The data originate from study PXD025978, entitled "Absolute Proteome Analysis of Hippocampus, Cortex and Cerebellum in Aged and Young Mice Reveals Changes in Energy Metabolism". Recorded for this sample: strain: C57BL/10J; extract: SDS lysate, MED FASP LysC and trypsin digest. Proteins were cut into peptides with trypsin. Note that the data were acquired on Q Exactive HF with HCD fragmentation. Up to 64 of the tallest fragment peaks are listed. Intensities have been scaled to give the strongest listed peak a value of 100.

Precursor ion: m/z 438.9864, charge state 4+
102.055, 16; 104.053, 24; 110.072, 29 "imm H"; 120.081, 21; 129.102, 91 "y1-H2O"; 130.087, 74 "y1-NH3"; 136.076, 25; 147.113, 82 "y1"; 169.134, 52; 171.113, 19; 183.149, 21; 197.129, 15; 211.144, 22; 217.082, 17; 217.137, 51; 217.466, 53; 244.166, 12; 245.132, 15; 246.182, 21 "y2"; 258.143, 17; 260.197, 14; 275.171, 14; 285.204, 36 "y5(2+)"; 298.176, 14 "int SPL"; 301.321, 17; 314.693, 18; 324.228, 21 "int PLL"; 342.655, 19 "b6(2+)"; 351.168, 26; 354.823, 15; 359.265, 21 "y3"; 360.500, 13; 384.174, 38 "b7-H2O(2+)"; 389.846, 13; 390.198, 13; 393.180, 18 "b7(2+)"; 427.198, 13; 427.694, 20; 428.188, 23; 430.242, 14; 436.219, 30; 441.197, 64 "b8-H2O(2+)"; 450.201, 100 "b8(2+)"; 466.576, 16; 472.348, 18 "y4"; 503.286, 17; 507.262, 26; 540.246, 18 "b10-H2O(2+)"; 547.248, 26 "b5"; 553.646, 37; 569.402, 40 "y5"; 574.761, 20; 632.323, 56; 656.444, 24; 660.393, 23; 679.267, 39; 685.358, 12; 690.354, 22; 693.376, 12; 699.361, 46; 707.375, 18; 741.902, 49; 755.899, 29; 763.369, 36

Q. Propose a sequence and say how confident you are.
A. RTSSDHTNPTSPLLVK - confident

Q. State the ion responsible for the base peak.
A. m/z 450.201 = b8(2+); the first 8 residues (RTSSDHTN), charge 2+.

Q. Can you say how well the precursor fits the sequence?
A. The calculated m/z equals 438.9864; accordingly, the error equals -0.1 ppm.

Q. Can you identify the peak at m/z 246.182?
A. The peak at m/z 246.182 is the ion y2, which here means the last 2 residues (VK), charge 1+.